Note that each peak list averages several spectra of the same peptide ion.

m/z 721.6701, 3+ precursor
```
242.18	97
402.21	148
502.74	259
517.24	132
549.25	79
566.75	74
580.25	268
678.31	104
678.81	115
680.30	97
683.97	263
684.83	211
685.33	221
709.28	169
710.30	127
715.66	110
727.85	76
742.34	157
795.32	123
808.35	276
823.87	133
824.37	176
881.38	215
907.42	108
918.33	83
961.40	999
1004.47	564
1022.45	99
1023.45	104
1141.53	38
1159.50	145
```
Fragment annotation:
y17(2+)	961.40
y9	1004.47
y7	808.35
b10(2+)	580.25
y18(3+)	683.97
y9(2+)	502.74
y13(2+) M+1	685.33
y16(2+)	881.38
y13(2+)	684.83
y15(2+) M+1	824.37
y6	709.28
y14(2+)	742.34
b3	402.21
b10	1159.50
y15(2+)	823.87
b4	517.24
b6	795.32
b12(2+) M+1	678.81
precursor-H2O(3+)	715.66
y8	907.42
b12(2+)	678.31
b9 M+1	1023.45
b9	1022.45
b5	680.30
b2	242.18
y5	549.25
b13(2+)	727.85
y10	1141.53
Possible sequences:
1) LKC[Carbamidomethyl]DYN[Deamidated]GVAHPVVC[Carbamidomethyl]TESGR (99%)
Theoretical neutral mass: 2161.9885 Da; Bond coverage: 12 of 18

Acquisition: This sample is of Zea mays origin. Fragmentation was done with CID.